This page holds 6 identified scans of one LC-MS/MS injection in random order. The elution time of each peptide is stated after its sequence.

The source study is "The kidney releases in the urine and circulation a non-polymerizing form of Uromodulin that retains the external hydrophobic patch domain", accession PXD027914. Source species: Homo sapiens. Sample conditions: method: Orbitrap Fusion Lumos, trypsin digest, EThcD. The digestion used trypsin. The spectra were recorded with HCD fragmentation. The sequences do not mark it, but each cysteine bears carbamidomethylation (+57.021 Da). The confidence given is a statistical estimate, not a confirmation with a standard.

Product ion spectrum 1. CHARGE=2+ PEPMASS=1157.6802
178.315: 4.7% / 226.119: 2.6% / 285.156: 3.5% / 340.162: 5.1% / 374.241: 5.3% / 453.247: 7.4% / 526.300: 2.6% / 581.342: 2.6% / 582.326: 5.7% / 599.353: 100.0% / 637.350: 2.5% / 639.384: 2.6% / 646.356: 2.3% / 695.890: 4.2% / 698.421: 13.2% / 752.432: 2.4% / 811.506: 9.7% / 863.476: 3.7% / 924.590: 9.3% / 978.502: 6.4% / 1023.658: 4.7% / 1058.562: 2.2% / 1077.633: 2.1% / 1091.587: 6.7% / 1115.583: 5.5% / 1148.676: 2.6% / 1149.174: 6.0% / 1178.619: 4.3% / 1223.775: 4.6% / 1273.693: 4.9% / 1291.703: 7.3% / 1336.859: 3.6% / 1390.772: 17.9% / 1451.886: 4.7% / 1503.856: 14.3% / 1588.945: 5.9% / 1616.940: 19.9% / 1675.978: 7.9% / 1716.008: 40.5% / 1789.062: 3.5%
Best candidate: VGQLQLSHN(+0.98)LSLVILVPQNLK
Est. probability: 99%
Marked peaks:
226.119: int PQ
285.156: b3+
340.162: int PQN
374.241: y3+
453.247: int PQNL
526.300: b5+
582.326: y5-NH3+
599.353: y5+
637.350: b12-H2O++
639.384: b6+
646.356: b12++
695.890: b13++
698.421: y6+
752.432: b14++
811.506: y7+
863.476: b8+
924.590: y8+
978.502: b9+
1023.658: y9+
1091.587: b10+
1148.676: precursor-H2O++
1149.174: precursor-NH3++
1178.619: b11+
1223.775: y11+
1273.693: b12-H2O+
1291.703: b12+
1336.859: y12+
1390.772: b13+
1451.886: y13+
1503.856: b14+
1588.945: y14+
1616.940: b15+
1675.978: y15+
1716.008: b16+
1789.062: y16+
Eluted at 144.4 min

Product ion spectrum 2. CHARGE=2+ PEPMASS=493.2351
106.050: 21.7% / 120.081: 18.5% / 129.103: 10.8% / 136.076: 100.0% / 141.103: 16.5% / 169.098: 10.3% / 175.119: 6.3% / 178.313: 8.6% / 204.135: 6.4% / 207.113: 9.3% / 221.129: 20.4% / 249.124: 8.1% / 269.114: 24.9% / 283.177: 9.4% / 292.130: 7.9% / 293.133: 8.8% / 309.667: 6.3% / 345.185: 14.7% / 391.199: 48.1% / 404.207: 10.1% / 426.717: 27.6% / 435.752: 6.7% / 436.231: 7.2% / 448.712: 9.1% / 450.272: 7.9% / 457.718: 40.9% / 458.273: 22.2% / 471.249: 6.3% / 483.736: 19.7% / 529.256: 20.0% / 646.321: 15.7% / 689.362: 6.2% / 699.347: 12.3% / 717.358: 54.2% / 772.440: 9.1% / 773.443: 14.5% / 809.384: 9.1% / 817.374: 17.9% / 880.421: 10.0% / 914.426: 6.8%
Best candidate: APGKDTFYS
Est. probability: 95%
Marked peaks:
106.050: y1+
120.081: Imm-F
136.076: Imm-Y
141.103: a2+
169.098: b2+
221.129: int TF-CO
249.124: int TF
269.114: y2+
283.177: int PGK
448.712: y8-H2O++
457.718: y8++
646.321: int PGKDTF
689.362: a7+
699.347: b7-H2O+
717.358: b7+
817.374: y7+
880.421: b8+
914.426: y8+
Eluted at 19.0 min

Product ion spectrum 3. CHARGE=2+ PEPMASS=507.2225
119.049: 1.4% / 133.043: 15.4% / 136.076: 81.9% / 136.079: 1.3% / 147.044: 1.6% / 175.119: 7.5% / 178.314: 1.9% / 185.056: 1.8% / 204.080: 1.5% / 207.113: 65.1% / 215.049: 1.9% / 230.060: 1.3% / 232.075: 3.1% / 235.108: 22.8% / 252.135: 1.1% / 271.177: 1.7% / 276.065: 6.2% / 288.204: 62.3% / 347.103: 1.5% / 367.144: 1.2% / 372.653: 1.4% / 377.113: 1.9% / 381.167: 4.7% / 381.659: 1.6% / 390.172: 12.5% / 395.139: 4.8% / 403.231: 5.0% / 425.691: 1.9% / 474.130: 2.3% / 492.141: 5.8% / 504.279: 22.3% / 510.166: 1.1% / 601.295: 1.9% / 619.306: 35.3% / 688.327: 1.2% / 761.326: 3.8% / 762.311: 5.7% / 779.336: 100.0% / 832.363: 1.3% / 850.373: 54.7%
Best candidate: YACDTDLR
Est. probability: 99%
Marked peaks:
133.043: Imm-C(cam)
136.076: Imm-Y
175.119: y1+
204.080: int AC-CO
207.113: a2+
232.075: int AC
235.108: b2+
271.177: y2-NH3+
276.065: int CD
288.204: y2+
347.103: int ACD
367.144: a3+
377.113: int CDT
381.167: y6-H2O++
381.659: y6-NH3++
390.172: y6++
395.139: b3+
403.231: y3+
425.691: y7++
492.141: int CDTD
504.279: y4+
510.166: b4+
601.295: y5-H2O+
619.306: y5+
761.326: y6-H2O+
762.311: y6-NH3+
779.336: y6+
832.363: y7-H2O+
850.373: y7+
Eluted at 15.0 min

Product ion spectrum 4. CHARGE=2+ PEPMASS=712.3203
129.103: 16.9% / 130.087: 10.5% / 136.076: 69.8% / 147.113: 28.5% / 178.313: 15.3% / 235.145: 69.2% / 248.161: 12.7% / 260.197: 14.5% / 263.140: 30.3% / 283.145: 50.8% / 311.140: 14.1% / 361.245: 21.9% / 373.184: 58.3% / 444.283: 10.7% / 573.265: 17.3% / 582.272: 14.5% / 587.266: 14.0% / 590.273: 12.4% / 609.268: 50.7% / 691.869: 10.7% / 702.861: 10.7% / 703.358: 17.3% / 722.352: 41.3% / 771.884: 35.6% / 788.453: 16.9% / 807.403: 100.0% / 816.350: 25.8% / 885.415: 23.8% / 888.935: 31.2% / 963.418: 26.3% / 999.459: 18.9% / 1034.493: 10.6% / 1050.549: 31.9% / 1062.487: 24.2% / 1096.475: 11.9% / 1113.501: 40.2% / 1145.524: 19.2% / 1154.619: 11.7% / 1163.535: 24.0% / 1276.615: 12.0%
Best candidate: FYNNYISCTNK
Est. probability: 99%
Marked peaks:
129.103: y1-H2O+
130.087: y1-NH3+
136.076: Imm-Y
147.113: y1+
283.145: a2+
311.140: b2+
609.268: y5+
722.352: y6+
885.415: y7+
999.459: y8+
1096.475: y9-NH3+
1113.501: y9+
Eluted at 41.5 min

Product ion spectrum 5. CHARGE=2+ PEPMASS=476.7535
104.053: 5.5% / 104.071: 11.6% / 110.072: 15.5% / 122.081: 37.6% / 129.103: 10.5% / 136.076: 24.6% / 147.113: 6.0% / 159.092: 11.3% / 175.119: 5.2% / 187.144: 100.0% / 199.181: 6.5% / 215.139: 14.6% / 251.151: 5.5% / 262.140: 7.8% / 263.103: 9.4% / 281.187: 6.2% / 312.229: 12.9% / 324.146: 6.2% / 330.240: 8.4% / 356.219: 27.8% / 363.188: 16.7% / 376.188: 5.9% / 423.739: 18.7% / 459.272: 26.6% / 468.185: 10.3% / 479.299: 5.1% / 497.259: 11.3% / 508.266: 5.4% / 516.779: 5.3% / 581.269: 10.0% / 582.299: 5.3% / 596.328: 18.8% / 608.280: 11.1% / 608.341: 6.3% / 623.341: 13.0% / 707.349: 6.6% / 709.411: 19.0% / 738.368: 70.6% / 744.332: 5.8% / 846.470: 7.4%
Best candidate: TIDFLTDK
Est. probability: 98%
Marked peaks:
129.103: y1-H2O+
147.113: y1+
187.144: a2+
215.139: b2+
262.140: y2+
363.188: y3+
376.188: int IDF
623.341: y5+
738.368: y6+
Eluted at 57.9 min

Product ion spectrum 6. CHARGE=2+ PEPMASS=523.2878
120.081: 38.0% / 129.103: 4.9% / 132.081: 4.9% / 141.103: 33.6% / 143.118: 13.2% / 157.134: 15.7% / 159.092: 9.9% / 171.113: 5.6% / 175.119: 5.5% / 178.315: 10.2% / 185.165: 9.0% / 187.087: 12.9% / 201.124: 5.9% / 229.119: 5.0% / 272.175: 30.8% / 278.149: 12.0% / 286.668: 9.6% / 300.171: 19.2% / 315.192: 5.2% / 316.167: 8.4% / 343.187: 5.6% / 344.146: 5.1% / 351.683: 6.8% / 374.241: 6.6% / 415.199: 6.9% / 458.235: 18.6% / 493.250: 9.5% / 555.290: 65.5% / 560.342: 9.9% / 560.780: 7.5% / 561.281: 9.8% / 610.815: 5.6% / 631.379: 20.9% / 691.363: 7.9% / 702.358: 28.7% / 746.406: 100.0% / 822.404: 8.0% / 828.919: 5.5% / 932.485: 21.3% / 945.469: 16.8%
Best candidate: LWDASVQVK
Est. probability: 99%
Marked peaks:
129.103: y1-H2O+
159.092: Imm-W
272.175: a2+
300.171: b2+
374.241: y3+
415.199: b3+
458.235: y8-NH3++
560.342: y5+
631.379: y6+
746.406: y7+
932.485: y8+
Eluted at 68.3 min